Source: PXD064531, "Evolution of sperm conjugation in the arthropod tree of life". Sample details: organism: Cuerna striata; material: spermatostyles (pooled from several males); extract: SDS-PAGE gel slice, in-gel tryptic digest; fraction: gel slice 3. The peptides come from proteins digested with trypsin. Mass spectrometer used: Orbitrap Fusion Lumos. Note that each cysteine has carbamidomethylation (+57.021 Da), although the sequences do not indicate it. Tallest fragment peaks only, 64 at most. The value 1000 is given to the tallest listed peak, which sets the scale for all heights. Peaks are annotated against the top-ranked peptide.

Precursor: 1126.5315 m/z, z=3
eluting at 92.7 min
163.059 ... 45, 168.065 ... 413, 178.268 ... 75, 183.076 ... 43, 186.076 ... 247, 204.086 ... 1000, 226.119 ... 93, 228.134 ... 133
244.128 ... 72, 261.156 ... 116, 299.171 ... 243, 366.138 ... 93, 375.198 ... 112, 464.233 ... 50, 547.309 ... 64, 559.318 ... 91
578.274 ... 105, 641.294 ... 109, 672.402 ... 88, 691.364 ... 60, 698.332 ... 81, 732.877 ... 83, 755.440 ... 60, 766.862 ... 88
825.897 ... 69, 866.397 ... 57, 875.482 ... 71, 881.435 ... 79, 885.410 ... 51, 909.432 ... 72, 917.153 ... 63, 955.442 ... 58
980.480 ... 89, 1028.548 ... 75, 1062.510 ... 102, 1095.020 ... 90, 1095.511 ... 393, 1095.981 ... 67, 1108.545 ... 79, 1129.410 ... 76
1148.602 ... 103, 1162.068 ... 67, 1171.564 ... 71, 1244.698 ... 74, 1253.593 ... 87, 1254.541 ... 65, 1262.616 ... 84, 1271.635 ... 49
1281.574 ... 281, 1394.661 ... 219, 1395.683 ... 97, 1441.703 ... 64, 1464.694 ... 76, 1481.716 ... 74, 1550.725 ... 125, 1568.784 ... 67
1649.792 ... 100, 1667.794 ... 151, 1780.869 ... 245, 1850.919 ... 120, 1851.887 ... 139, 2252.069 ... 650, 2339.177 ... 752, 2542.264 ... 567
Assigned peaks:
y2 +NK 261.156
y3 +N 375.198
y5 +AL 559.318
y6 +L 672.402
y11 1244.698
b2 +LN 228.134
b3 +A 299.171
b9 909.432
b10 +A 980.480
b11 +D 1095.511
b12 +W 1281.574
b12²⁺ 641.294
b13 +I 1394.661
b14 +S 1481.716
b16 +SV 1667.794
b17 +L 1780.869
b18 +A 1851.887
y2-NH3 244.128
b14-NH3 1464.694
b15-H2O 1550.725
b16-H2O 1649.792
b16-NH3²⁺ 825.897
a12 1253.593
ox HexNAc-2H2O 168.065
ox HexNAc-H2O 186.076
ox HexNAc 204.086
ox HexHexNAc 366.138
Y1²⁺ 1271.635
Y0 2339.177
Y1 2542.264
Match: LNALGESSHADWISSVLALNNK, glycosylated (about 1038 Da of glycan, composition uncertain)
Confidence: probable
Observed mass: 3376.573 Da